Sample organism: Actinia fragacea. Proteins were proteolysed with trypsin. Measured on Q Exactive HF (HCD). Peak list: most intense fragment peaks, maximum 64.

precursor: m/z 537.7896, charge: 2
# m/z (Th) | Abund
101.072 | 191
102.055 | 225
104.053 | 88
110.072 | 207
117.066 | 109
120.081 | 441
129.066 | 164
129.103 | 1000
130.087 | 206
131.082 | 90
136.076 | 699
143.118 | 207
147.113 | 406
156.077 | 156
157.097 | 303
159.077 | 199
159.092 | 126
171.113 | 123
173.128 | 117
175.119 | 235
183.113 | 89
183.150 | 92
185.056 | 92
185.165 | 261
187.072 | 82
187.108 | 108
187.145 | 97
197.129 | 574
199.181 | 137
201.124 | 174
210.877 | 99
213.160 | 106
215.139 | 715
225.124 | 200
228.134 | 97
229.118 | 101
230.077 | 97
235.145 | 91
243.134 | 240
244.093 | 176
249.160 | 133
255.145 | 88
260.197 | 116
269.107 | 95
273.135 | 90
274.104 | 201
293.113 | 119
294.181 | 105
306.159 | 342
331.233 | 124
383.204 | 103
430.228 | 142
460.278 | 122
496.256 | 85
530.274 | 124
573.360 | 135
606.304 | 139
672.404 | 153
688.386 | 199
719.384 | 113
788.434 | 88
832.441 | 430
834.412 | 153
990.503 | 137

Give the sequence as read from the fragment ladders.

The precursor's neutral mass is 1073.565 Da, given m/z 537.7896 and charge 2+.

y ladder, read from the C-terminal end, beginning with water plus a proton (19.018):
y1 147.113: +128.095 = K
y2 260.197: +113.084 = L/I
y3 331.233: +71.036 = A
y4 460.278: +129.045 = E
y5 573.360: +113.082 = L/I
y6 688.386: +115.026 = D
y8 832.441: +144.055 = a gap that may be G + S (this step gives no order)
Step from the final y ion to the whole peptide (MH+): 242.13 = a gap that may be E + L/I, or K + N (this step gives no order)

Putting the steps together: [242.13 Da][144.055 Da]DLEALK. This is not a full sequence. L stands for leucine or isoleucine, which have the same mass.

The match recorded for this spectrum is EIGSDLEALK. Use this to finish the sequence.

242.13 = EI (calculated 242.127)
144.055 = GS (calculated 144.053)
Peptide mass: 1073.560 Da (calculated).

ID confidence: 99%
Fragment ions: 102.055 (a1), 129.103 (y1-H2O), 130.087 (y1-NH3), 147.113 (y1), 215.139 (a2), 225.124 (b2-H2O), 243.134 (b2), 260.197 (y2), 331.233 (y3), 460.278 (y4), 573.360 (y5), 688.386 (y6), 832.441 (y8)